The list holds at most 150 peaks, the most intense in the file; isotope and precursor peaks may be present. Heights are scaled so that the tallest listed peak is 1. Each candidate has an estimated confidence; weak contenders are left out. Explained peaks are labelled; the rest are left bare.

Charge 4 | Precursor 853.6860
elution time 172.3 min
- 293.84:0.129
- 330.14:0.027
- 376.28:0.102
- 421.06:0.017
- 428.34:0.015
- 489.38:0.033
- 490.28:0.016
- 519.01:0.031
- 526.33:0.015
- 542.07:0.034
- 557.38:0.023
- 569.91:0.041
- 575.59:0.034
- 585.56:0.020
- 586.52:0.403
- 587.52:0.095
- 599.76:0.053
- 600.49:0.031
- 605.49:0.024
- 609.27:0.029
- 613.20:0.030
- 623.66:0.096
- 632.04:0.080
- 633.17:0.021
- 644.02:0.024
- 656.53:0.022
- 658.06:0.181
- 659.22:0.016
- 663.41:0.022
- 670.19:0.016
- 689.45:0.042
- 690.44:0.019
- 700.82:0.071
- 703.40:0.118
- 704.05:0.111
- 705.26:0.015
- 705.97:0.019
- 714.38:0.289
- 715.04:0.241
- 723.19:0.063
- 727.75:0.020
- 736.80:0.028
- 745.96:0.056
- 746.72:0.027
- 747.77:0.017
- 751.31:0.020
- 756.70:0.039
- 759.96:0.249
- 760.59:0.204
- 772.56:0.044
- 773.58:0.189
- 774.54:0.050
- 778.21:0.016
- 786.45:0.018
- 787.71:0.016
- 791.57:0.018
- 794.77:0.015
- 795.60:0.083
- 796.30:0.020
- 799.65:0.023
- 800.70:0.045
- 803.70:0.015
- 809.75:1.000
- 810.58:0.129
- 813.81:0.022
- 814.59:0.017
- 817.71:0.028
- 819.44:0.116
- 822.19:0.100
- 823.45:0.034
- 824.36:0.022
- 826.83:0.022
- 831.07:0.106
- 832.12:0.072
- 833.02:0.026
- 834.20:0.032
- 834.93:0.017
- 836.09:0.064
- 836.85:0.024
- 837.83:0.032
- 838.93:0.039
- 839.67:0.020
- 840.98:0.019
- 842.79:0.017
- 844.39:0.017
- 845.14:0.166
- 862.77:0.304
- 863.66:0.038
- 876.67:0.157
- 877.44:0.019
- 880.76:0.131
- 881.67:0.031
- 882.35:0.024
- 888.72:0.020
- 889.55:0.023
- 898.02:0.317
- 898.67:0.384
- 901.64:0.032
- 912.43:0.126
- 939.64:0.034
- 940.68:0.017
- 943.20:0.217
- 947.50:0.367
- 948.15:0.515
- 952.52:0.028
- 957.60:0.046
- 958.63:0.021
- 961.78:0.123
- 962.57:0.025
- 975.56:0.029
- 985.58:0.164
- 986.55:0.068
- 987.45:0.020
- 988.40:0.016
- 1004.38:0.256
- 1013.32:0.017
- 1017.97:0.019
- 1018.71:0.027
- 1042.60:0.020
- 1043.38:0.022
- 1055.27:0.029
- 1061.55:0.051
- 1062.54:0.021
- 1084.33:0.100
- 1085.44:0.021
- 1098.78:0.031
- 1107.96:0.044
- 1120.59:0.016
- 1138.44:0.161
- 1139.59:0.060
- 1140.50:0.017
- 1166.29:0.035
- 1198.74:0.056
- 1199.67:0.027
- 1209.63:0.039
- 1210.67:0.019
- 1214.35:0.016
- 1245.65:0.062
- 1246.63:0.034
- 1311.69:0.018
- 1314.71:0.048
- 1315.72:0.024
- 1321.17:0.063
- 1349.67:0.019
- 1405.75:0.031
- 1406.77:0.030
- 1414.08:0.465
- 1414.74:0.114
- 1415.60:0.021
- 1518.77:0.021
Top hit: unknown

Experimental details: Source species: Homo sapiens. The sample: run type: fraction series; strain: Jurkat; material: cells; health: T-cell acute lymphoblastic leukemia cell line; time: 4 hours; tmt channels: vehicle (DMSO) x3, ALV1 1 µM, ALV2 1 µM; fraction: 21. Enzyme used for proteolysis: trypsin. The peptide ions were fragmented by CID; the mass spectrometer was Orbitrap Fusion Lumos. MS2 resolution: low (0.5 m/z tolerance).